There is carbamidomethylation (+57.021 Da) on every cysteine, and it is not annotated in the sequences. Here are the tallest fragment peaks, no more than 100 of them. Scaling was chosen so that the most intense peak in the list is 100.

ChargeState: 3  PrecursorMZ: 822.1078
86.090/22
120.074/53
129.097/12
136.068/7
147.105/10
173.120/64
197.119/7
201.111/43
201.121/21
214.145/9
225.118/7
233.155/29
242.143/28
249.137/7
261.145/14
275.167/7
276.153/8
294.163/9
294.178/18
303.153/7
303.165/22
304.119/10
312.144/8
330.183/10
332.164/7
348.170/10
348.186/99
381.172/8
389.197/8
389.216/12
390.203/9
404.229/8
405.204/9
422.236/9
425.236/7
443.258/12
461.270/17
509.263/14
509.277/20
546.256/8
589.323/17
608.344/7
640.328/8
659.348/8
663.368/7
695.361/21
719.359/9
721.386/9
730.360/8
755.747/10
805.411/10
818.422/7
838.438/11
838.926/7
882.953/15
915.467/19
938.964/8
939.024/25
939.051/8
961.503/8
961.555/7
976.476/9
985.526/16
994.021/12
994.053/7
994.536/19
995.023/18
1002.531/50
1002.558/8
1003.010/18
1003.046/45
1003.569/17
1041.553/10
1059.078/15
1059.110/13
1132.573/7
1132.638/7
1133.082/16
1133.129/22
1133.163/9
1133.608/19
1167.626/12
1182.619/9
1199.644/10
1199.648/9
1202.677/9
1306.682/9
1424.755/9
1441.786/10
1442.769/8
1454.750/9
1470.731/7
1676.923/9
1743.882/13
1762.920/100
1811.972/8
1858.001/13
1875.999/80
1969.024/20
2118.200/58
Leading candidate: SLFLQLSSFLERKGYSVSQFK (high)
Mods: none; Explained intensity: 38%; Backbone bonds with an ion: 14 of 20; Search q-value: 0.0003
Fragment matches:
m/z 201.12: b2
m/z 294.18: y2
m/z 330.18: b3-H2O
m/z 348.19: b3
m/z 389.22: FLQ internal
m/z 390.20: FLE internal
m/z 404.23: y3-H2O
m/z 405.20: y3-NH3
m/z 422.24: y3
m/z 443.26: b4-H2O
m/z 461.27: b4
m/z 509.28: y4
m/z 589.32: b5
m/z 608.34: y5
m/z 695.36: y6
m/z 721.39: y12++
m/z 838.44: y14++
m/z 915.47: y8
m/z 994.02: y17-NH3++
m/z 1002.53: y17++
m/z 1059.08: y18++
m/z 1182.62: y10-NH3
m/z 1199.65: y10
m/z 1424.76: y12-NH3
m/z 1441.79: y12
m/z 1762.92: y15
m/z 1858.00: y16-H2O
m/z 1876.00: y16

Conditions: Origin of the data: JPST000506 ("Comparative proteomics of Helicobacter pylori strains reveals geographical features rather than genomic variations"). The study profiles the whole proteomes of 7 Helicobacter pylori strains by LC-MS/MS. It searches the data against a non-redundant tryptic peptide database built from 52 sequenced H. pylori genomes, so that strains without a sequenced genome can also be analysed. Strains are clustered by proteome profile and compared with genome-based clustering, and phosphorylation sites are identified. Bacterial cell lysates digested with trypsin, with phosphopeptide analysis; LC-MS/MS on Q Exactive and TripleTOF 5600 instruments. Conditions of this sample: organism: Helicobacter pylori. The protease used was trypsin.